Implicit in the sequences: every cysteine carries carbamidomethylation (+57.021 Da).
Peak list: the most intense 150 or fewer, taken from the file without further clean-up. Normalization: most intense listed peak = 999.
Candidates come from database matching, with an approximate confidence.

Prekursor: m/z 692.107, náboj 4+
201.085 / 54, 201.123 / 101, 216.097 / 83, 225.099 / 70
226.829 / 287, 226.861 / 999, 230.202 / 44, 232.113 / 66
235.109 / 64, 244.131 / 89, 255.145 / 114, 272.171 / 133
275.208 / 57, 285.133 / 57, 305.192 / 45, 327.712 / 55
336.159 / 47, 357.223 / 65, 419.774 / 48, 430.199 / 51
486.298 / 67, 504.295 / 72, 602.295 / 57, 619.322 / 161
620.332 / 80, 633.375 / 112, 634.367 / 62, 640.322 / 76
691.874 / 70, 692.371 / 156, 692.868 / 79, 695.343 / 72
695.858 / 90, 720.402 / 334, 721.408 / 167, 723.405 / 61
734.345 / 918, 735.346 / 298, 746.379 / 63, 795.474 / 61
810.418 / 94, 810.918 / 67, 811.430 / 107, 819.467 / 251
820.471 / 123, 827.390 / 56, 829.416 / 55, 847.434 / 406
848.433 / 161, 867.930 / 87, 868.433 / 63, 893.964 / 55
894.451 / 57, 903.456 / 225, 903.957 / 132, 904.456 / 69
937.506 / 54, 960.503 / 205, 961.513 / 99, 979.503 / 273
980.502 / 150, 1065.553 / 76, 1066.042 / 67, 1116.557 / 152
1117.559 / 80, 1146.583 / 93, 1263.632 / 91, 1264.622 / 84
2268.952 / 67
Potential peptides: {"RSLFN[Deamidated]DLIADKDLFHCVSFTLPR": "99%"}
Elemental formula: C125H193N33O36S | Monoisotopic mass: 2764.4007 Da | Share of listed intensity explained: 67% | Cleavages seen: 18 of 22 | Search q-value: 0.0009 | From protein: Alpha-2-macroglobulin (A2M, F6QAD8) | Location: 71-93 | Observed mass: 2764.399 Da
Fragment assignments: b6 (734.345), b7 (847.434), y6 (720.402), b6 isotope (735.346), y8 (979.503), y7 (819.467), y15^2 (903.456), b8 (960.503), y6 isotope (721.408), b5 (619.322), b7 isotope (848.433), y9 (1116.557), y8 isotope (980.502), y2 (272.171), y15^2 isotope (903.957), y7 isotope (820.471), y2-17 (255.145), y5 (633.375), internal-SL (201.123), b8 isotope (961.513), y13^2 (810.418), b10 (1146.583), y10 (1263.632), internal-DK (244.131), y14^2 (867.930), y9 isotope (1117.559), y18-17^2 (1065.553), y16^3 (640.322), b4 (504.295), b12^2 (695.343), y15^2 2nd isotope (904.456), y4 (486.298), y13^2 isotope (810.918), b3 (357.223), internal-SF (235.109), y12^2 (746.379), y14^2 isotope (868.433), internal-FH (285.133), b5-17 (602.295), y15-18^2 (894.451), b15^2 (893.964), b7-18 (829.416)

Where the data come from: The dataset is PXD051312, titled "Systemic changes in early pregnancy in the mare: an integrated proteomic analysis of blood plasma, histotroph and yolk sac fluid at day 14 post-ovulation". Source organism: Equus caballus. The sample: health: non-pregnant; time: day 14 post-ovulation. Protein digestion was performed with trypsin. The technique used to fragment the peptides was HCD.